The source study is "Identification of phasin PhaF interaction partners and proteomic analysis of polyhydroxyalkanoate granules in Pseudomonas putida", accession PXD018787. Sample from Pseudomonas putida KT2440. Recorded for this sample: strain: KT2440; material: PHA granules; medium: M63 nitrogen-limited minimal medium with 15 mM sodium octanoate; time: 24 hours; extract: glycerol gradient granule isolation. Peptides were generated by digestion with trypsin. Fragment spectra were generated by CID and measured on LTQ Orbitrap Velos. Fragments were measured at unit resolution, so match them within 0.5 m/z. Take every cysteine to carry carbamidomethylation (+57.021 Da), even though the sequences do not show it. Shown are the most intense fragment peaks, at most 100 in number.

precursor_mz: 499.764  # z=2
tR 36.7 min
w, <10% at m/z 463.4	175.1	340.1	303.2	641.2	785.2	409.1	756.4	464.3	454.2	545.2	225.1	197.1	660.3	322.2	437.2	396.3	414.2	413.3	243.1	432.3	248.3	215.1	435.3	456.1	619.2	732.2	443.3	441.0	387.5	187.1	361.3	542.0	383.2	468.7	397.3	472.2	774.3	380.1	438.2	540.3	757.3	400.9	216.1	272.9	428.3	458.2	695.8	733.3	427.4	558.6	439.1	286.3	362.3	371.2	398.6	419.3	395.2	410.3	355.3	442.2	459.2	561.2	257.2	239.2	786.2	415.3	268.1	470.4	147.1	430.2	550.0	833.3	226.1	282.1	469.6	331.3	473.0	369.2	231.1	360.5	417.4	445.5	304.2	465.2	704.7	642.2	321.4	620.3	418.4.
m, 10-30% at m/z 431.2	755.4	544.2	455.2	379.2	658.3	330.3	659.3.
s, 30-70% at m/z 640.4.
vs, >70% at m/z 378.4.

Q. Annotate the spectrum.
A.
m/z 175.1: y1 +R
m/z 303.2: y2 +K
m/z 431.2: y3 +Q
m/z 544.2: y4 +I
m/z 659.3: y5 +D
m/z 330.3: y5++
m/z 774.3: y6 +D
m/z 225.1: b2 +[Gln->pyro-Glu]-QL
m/z 340.1: b3 +D
m/z 455.2: b4 +D
m/z 414.2: y3-NH3
m/z 437.2: b4-H2O
m/z 197.1: a2
m/z 432.3: y3 isotope
m/z 456.1: b4 isotope
m/z 545.2: y4 isotope
m/z 660.3: y5 isotope

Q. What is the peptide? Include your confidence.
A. [Gln->pyro-Glu]-QLDDIQKR
Match confidence: secure, 99%
Lower-ranked matches: none in contention

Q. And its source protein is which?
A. Z-ring associated protein G (PP_1309, Q88NA3), residues 40 to 47.